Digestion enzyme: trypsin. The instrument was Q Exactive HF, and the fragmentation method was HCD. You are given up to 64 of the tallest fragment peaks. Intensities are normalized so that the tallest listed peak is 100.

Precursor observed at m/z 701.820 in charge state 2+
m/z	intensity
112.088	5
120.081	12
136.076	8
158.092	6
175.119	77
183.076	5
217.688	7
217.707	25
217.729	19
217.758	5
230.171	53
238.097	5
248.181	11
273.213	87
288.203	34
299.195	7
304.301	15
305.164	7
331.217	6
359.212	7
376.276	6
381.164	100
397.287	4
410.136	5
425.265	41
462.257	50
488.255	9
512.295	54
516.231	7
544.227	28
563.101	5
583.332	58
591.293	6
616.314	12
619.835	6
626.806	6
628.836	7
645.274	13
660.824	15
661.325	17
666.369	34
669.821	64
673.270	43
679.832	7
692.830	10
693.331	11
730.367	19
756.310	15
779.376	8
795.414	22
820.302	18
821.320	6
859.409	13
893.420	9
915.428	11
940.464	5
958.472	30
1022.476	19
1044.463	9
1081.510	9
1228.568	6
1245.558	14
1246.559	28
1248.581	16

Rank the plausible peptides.
(tmt)-C(triox)YEM(ox)ASHLR [0.90]

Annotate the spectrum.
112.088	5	Imm-R-NH3
120.081	12	?
136.076	8	Imm-Y
158.092	6	y1-NH3
175.119	77	y1
183.076	5	?
217.688	7	?
217.707	25	?
217.729	19	?
217.758	5	?
230.171	53	tag ion
238.097	5	?
248.181	11	?
273.213	87	?
288.203	34	y2
299.195	7	?
304.301	15	?
305.164	7	?
331.217	6	?
359.212	7	?
376.276	6	?
381.164	100	b1
397.287	4	?
410.136	5	?
425.265	41	y3
462.257	50	?
488.255	9	?
512.295	54	y4
516.231	7	a2
544.227	28	b2
563.101	5	?
583.332	58	y5
591.293	6	?
616.314	12	?
619.835	6	?
626.806	6	?
628.836	7	?
645.274	13	a3
660.824	15	?
661.325	17	?
666.369	34	y6-CH4SO
669.821	64	p-CH4SO^2
673.270	43	b3
679.832	7	?
692.830	10	?
693.331	11	?
730.367	19	y6
756.310	15	b4-CH4SO
779.376	8	?
795.414	22	y7-CH4SO
820.302	18	b4
821.320	6	?
859.409	13	y7
893.420	9	?
915.428	11	?
940.464	5	?
958.472	30	y8-CH4SO
1022.476	19	y8
1044.463	9	?
1081.510	9	?
1228.568	6	?
1245.558	14	?
1246.559	28	?
1248.581	16	?

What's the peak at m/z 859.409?
The ion y7 accounts for m/z 859.409: the last 7 residues (EMASHLR), charge 1+.

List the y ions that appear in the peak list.
y1, y2, y3, y4, y5, y6, y7 and y8.